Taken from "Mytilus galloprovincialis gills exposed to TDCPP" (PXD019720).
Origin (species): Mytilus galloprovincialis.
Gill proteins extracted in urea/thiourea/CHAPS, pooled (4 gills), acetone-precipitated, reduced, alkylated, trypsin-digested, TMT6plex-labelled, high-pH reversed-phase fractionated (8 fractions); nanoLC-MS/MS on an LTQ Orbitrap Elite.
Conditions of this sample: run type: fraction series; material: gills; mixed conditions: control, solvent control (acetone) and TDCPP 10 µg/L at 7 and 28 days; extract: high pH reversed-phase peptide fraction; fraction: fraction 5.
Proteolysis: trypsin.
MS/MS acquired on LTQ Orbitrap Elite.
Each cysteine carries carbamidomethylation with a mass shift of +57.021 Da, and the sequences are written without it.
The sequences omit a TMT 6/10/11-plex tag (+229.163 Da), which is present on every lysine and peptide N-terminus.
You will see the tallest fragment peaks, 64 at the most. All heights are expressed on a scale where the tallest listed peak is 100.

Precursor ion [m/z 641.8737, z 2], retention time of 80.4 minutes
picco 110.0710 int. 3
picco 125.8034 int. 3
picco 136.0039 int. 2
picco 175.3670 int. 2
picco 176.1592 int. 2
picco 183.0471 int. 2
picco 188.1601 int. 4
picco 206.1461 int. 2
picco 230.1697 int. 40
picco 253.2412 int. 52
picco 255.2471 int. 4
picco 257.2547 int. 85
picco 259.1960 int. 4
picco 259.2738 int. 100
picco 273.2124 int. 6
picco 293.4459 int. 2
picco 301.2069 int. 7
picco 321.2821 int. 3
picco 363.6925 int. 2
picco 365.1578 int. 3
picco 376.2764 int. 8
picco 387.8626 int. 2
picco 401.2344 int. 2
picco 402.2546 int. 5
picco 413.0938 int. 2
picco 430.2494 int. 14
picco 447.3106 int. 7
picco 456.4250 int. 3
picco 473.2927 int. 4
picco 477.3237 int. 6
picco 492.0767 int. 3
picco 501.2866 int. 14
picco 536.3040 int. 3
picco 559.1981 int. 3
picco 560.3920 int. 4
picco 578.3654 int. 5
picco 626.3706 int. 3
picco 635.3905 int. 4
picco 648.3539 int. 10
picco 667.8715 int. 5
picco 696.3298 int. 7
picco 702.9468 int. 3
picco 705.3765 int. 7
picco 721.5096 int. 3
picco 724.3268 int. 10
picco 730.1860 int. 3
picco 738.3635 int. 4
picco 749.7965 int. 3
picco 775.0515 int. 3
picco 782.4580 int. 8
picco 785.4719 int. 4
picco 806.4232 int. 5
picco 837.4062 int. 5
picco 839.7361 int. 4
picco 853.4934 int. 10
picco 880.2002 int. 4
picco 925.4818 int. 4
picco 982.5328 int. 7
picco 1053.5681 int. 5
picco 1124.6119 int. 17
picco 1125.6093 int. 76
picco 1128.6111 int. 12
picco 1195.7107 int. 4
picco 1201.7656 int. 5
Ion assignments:
  376.2764 y1
  477.3237 y2
  578.3654 y3
  635.3905 y4
  782.4580 y5
  853.4934 y6
  982.5328 y7
  301.2069 b1
  430.2494 b2
  501.2866 b3
  648.3539 b4
  705.3765 b5
  806.4232 b6
  273.2124 a1
  402.2546 a2
  473.2927 a3
  230.1697 cleaved tag
Assignment: AEAFGTTK [99%]
Mods: only the fixed ones | Calculated monoisotopic mass: 1281.7334 Da | Share of listed intensity explained: 25% | Bonds covered: 7 of 7 | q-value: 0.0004 | Protein: Uncharacterized protein (MGAL_10B026612, A0A8B6GEI5) | Organism: Mytilus galloprovincialis | Measured neutral mass: 1281.733 Da